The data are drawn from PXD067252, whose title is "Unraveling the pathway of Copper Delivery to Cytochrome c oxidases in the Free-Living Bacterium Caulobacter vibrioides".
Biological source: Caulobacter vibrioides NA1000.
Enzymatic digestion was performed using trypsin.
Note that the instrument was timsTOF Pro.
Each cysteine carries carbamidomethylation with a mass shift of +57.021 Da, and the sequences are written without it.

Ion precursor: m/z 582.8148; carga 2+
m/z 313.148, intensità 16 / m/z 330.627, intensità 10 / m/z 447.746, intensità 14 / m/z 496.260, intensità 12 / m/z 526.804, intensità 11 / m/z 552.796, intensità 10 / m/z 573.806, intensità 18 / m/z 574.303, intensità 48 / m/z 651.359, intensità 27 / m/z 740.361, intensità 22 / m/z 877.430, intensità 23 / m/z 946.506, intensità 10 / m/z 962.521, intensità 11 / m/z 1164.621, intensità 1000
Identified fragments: y5 at 651.359 | y7^2 +SR at 447.746 | b7 at 740.361 | b8 +H at 877.430 | b5-H2O at 496.260 | precursor-H2O^2 at 573.806 | precursor-NH3^2 at 574.303 | precursor at 1164.621
Matches: {"GVNSRPEHIR": "fairly confident"}
Elemental formula: C48H81N19O15; Intensity explained: 94%; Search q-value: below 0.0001; Organism: Caulobacter vibrioides; Measured neutral mass: 1163.615 Da